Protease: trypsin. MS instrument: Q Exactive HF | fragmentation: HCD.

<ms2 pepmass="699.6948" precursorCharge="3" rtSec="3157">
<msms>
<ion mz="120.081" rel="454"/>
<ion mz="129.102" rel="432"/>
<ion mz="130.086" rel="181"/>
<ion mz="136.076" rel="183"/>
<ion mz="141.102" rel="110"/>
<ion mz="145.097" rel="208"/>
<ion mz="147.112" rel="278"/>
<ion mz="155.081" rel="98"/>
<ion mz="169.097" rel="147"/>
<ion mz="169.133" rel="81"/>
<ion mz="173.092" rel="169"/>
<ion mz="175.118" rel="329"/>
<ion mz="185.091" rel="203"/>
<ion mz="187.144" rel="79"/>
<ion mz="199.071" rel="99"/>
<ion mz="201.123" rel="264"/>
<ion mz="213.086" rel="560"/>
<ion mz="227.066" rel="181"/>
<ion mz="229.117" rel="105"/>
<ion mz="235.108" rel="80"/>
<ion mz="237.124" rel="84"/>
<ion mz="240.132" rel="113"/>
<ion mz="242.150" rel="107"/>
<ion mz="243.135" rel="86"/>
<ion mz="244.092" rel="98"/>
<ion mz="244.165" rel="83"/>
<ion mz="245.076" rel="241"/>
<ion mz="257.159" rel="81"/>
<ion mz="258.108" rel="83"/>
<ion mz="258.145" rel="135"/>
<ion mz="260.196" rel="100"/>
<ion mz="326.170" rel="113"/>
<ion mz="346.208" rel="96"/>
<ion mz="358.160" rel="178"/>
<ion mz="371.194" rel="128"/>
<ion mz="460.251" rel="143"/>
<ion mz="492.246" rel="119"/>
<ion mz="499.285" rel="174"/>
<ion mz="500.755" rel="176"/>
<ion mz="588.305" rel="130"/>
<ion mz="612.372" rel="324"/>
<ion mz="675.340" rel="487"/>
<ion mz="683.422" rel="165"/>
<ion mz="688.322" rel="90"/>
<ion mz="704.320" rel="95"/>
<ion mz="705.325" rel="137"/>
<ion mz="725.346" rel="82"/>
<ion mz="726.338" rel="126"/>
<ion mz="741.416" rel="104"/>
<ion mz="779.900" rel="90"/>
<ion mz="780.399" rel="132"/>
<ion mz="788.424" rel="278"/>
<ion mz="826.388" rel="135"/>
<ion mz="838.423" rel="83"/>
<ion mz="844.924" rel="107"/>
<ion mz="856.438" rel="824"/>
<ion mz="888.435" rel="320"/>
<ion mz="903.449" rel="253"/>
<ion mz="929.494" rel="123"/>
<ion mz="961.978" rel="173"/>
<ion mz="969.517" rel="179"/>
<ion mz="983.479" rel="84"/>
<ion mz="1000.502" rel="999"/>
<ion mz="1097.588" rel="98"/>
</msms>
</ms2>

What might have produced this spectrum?
1) KQELIEDLQPDISQNAQK, confident, 99%

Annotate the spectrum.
{"b_2-H2O++": 120.081, "y_1-H2O+": 129.102, "y_1-NH3+": 130.086, "y_1+": 147.112, "b_3-NH3++": 185.091, "internal-IS": 201.123, "internal-PD": 213.086, "internal-ED-H2O": 227.066, "internal-DL": 229.117, "b_2-NH3+": 240.132, "internal-LQ": 242.150, "internal-EL": 243.135, "internal-ED": 245.076, "b_2+": 257.159, "internal-QE": 258.108, "y_2-NH3+": 258.145, "internal-PDI": 326.170, "y_3+": 346.208, "internal-IED": 358.160, "internal-QEL": 371.194, "y_4+": 460.251, "y_9-NH3++": 492.246, "b_4+": 499.285, "y_9++": 500.755, "y_5+": 588.305, "b_5+": 612.372, "y_6+": 675.340, "b_6+": 741.416, "y_7+": 788.424, "b_7-H2O+": 838.423, "b_7+": 856.438, "y_8+": 903.449, "b_8+": 969.517, "y_9-NH3+": 983.479, "y_9+": 1000.502, "b_9+": 1097.588}

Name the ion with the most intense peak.
The signal at m/z 1000.502 is annotated y_9+: the last 9 residues (PDISQNAQK), charge 1+.